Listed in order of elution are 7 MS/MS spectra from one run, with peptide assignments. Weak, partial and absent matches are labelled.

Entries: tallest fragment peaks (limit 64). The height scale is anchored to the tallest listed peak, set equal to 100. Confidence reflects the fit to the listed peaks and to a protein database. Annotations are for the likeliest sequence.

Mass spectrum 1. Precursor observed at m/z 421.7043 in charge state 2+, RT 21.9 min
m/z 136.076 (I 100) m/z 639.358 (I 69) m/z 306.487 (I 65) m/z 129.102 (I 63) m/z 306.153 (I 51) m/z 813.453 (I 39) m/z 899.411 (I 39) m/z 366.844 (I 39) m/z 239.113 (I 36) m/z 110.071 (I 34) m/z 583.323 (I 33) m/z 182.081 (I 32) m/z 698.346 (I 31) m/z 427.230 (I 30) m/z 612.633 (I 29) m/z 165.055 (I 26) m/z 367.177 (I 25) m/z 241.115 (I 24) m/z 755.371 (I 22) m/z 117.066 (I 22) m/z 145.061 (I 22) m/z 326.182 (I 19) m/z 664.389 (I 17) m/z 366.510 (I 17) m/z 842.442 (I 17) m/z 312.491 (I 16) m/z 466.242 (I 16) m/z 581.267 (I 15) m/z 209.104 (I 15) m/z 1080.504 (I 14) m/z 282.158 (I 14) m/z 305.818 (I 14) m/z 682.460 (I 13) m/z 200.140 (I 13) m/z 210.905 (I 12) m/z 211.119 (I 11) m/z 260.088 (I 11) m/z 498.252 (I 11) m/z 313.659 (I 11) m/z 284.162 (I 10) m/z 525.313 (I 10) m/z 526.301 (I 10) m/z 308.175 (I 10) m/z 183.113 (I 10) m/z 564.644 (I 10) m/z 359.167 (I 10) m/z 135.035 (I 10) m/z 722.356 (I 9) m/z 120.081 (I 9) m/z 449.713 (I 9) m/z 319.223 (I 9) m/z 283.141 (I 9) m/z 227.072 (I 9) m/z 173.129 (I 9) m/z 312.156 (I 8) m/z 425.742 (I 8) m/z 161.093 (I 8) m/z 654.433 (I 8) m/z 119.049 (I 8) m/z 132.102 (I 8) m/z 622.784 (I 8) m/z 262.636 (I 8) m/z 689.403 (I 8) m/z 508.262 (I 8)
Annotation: [(326.182, "y3 +HAV"), (427.230, "y4 +T"), (526.301, "y5 +V"), (583.323, "y6 +G"), (698.346, "y7 +D"), (755.371, "y8 +G"), (145.061, "b2 +SG"), (260.088, "b3 +D"), (117.066, "a2"), (110.071, "imm(H)")]
Matches:
#1 SGDGVTHAV (98%)
Precursor mass error: +1.2 ppm
Order not shown by the fragments: H7-V9

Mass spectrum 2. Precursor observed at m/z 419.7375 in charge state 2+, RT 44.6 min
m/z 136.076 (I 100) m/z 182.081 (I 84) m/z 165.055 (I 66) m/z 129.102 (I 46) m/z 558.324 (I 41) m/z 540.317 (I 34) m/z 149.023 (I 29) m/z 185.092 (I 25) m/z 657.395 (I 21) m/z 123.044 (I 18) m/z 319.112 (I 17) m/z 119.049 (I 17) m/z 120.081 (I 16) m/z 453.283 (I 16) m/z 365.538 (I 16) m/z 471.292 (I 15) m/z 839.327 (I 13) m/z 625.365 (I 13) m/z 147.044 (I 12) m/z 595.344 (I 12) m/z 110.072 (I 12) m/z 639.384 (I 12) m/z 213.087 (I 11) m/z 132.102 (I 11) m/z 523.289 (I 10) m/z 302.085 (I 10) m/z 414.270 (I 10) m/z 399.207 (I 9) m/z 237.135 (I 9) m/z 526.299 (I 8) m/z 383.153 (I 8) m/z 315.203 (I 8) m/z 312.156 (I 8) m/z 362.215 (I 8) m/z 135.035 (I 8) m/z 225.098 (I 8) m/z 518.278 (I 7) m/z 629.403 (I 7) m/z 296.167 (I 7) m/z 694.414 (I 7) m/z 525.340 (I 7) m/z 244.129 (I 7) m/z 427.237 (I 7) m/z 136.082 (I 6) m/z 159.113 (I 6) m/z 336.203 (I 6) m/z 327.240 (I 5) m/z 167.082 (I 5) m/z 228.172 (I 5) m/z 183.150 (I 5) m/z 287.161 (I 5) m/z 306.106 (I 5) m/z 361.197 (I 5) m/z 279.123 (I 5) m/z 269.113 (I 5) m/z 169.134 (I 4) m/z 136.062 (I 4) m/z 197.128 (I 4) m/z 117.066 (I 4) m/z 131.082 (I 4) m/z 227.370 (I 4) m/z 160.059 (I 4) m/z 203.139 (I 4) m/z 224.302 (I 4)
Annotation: [(182.081, "y1 +Y"), (595.344, "y5"), (694.414, "y6 +V"), (244.129, "b3 +SGV"), (471.292, "b5 +KV"), (558.324, "b6 +S"), (657.395, "b7 +V"), (453.283, "b5-H2O"), (540.317, "b6-H2O"), (639.384, "b7-H2O"), (117.066, "a2"), (315.203, "int(KVS)"), (327.240, "int(VKV)"), (414.270, "int(VKVS)"), (136.076, "imm(Y)")]
Matches:
#1 SGVKVSVY (90%)
Precursor mass error: +1.0 ppm
Order not shown by the fragments: S1-G2, K4-V5

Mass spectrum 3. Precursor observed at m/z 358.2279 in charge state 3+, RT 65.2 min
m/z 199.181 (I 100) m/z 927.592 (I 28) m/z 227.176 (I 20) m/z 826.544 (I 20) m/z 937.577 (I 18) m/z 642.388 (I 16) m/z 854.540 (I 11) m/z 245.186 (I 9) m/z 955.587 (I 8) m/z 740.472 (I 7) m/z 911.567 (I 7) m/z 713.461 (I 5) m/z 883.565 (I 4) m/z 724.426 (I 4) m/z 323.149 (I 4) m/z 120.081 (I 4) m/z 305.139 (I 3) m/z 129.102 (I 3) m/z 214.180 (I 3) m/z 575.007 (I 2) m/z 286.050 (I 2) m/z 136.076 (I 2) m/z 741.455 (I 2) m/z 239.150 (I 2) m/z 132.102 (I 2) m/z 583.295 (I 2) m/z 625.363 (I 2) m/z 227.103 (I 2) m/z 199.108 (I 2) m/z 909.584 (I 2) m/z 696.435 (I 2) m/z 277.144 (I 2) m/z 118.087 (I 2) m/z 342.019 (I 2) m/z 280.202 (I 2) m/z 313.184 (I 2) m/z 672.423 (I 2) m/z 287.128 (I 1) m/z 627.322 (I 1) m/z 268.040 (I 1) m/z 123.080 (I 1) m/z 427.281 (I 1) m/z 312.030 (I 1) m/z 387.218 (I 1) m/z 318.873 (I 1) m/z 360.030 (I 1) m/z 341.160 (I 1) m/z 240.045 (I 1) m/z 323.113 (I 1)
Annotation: [(118.087, "y1 +V"), (387.218, "b3 +VRM"), (642.388, "b5 +VR"), (741.455, "b6 +V"), (854.540, "b7 +L"), (955.587, "b8 +T"), (239.150, "b2-NH3"), (120.081, "b2-NH3++"), (625.363, "b5-NH3"), (313.184, "b5-NH3++"), (724.426, "b6-NH3"), (937.577, "b8-H2O"), (713.461, "a6"), (826.544, "a7"), (927.592, "a8")]
Matches:
#1 VRMVRVLTV (90%)
Precursor mass error: +3.0 ppm
Order not shown by the fragments: V1-M3, V4-R5

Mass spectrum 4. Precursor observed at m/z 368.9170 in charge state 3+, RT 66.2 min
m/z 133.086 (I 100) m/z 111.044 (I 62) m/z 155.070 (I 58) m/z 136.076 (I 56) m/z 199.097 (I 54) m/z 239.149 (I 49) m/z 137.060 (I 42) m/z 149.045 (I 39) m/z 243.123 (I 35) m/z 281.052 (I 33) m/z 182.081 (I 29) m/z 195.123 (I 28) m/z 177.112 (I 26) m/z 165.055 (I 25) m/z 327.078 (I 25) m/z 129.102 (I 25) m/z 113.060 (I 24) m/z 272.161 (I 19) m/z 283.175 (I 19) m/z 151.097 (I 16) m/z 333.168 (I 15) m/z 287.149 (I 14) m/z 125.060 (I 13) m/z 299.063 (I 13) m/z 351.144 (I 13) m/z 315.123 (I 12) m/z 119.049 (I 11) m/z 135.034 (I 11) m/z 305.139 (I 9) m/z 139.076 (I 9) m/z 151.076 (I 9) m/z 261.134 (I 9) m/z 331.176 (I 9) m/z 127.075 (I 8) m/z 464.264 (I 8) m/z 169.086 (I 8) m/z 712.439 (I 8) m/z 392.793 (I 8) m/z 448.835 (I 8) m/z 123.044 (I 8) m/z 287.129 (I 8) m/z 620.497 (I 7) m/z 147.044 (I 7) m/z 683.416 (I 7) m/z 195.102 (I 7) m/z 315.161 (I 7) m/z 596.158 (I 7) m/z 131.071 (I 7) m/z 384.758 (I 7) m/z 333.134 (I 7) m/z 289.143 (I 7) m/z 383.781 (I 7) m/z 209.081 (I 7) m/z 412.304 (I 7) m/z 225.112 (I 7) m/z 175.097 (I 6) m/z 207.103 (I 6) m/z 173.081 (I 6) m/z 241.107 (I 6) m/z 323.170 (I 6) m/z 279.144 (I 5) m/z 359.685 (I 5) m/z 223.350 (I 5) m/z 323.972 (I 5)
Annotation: no ion series assigned
Matches: no peptide assigned

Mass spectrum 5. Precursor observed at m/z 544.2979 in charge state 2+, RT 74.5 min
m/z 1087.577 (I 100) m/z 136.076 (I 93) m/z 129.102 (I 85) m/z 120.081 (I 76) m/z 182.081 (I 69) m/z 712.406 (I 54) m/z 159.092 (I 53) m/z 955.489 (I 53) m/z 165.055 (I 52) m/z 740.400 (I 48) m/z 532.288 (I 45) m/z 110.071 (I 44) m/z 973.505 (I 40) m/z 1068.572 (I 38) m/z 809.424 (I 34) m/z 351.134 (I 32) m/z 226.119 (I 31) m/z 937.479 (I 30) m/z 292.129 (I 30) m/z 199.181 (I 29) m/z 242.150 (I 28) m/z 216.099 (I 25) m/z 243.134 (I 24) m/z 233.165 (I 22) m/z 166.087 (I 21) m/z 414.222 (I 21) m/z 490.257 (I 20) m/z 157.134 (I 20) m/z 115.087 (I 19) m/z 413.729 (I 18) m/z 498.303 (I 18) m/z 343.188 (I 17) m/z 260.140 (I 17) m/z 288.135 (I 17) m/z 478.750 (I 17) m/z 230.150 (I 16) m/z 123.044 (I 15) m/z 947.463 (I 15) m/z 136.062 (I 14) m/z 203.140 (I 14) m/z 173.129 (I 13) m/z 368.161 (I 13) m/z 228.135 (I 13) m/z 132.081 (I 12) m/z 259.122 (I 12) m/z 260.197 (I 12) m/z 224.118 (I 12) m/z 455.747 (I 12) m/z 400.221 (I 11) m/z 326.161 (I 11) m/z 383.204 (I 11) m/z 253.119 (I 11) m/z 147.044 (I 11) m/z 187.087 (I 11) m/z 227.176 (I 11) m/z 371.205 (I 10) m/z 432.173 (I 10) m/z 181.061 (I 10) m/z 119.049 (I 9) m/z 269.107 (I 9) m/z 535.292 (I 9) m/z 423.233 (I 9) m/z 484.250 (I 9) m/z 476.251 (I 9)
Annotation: no ion series assigned
Matches: unidentified

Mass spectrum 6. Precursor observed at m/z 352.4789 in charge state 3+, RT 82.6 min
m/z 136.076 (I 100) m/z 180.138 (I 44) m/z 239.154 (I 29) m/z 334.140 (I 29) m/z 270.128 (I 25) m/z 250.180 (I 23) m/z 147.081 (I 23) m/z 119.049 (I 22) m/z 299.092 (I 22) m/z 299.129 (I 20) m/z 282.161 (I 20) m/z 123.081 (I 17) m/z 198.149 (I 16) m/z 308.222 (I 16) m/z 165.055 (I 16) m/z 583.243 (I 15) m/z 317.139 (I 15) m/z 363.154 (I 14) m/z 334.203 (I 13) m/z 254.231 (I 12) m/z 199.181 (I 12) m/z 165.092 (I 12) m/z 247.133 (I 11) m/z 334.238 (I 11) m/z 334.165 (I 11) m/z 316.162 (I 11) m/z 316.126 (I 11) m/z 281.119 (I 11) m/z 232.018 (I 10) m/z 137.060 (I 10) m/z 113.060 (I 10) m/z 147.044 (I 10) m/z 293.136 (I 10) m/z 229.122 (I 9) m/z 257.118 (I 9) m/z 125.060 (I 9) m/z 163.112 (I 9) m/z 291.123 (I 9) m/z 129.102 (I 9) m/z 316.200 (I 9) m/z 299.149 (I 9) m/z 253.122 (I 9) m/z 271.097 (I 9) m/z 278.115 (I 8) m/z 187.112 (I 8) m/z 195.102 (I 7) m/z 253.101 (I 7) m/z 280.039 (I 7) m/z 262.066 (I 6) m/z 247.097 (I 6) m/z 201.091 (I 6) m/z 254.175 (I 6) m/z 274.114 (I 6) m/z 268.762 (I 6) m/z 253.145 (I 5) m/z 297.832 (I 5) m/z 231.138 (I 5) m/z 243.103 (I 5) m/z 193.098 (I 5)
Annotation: no ion series assigned
Matches: no confident match

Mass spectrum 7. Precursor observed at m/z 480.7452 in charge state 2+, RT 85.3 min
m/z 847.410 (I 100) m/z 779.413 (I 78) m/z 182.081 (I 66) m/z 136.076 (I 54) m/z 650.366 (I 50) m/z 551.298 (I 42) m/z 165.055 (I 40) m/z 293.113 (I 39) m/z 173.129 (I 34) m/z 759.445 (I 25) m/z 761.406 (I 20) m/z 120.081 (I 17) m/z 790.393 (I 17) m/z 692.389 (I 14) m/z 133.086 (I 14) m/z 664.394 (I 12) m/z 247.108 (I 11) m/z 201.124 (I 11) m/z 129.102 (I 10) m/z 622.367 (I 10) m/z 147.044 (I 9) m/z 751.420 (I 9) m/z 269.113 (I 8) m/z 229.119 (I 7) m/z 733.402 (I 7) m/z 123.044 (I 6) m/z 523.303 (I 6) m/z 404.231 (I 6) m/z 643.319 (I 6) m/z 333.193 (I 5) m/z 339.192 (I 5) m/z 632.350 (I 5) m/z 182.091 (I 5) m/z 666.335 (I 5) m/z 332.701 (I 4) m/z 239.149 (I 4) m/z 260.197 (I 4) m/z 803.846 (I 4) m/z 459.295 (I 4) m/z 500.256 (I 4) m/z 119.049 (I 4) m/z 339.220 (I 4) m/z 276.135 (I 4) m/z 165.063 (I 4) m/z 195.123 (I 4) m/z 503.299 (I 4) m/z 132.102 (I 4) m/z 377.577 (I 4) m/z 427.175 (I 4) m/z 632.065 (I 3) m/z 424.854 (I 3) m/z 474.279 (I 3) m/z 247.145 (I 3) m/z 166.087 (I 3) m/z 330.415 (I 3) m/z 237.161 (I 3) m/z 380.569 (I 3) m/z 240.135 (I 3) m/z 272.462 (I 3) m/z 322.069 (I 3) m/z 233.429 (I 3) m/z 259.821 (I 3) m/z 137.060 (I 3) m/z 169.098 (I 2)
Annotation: [(182.081, "y1 +Y"), (333.193, "b3 +KGF"), (404.231, "b4 +A"), (551.298, "b5 +F"), (650.366, "b6 +V"), (779.413, "b7 +E"), (293.113, "y2-H2O"), (169.098, "b2-NH3"), (632.350, "b6-H2O"), (761.406, "b7-H2O"), (523.303, "a5"), (751.420, "a7"), (201.124, "int(VE-CO)"), (229.119, "int(VE)"), (247.145, "int(FV)"), (276.135, "int(GFA)"), (120.081, "imm(F)"), (136.076, "imm(Y)")]
Matches:
#1 KGFAFVEY (90%)
Precursor mass error: +0.6 ppm
Order not shown by the fragments: K1-F3
Likely co-fragmented peptide: IGFRFASY (2+, m/z 480.75): y2 269.113, y5 643.319, b6 692.389, y6 790.393, y7 847.410

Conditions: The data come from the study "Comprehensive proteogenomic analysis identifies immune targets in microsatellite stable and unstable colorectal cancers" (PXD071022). Biological source: Homo sapiens. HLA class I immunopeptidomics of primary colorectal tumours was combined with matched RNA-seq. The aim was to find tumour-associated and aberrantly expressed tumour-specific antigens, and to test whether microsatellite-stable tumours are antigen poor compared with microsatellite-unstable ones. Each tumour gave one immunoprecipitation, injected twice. Sample details: material: primary tumor tissue (colon); clinical group: colorectal adenocarcinoma; extract: HLA class I peptides (W6/32 immunoprecipitation). No protease was added before measurement. What were the spectra measured on? Orbitrap Ascend.